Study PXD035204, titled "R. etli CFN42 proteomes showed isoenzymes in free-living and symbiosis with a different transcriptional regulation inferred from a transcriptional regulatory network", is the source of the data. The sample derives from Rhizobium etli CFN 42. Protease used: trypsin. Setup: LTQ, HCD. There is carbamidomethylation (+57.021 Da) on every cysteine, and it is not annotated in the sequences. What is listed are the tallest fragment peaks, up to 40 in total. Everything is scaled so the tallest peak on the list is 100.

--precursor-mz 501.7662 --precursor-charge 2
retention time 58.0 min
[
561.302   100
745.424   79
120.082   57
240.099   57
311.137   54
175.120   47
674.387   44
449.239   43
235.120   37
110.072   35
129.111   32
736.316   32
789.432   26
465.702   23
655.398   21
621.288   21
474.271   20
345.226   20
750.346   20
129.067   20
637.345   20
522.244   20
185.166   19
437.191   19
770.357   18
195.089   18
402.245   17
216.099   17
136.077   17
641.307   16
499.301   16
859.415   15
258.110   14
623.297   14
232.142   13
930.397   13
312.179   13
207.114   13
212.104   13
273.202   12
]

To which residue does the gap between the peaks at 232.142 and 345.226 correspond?
Measured gap 113.084 versus residue mass 113.084: a match to leucine or isoleucine (L/I).

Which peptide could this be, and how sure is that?
EQALSEIGR 99%

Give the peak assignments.
175.120 y1, 232.142 y2, 240.099 b2-H2O, 258.110 b2, 311.137 b3-H2O, 345.226 y3, 474.271 y4, 561.302 y5, 674.387 y6, 745.424 y7